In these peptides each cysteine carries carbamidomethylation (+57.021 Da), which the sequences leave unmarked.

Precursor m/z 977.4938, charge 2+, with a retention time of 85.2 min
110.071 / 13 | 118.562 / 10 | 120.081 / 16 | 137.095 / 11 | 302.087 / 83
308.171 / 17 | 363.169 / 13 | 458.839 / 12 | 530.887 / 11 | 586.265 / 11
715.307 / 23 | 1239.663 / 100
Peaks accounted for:
y11	1239.663
b6	715.307
b3	308.171
imm. F	120.081
imm. H	110.071
b5	586.265
Assignment: IGHDYEPVVTTFSGLYR
Confidence in the match: tentative
Precursor neutral mass: 1952.973 Da

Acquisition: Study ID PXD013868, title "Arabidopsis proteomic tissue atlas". Source organism: Arabidopsis thaliana. Conditions of this sample: strain: Columbia-0; genotype: wild type. Protease: trypsin. Instrument: Q Exactive HF; fragmentation: HCD.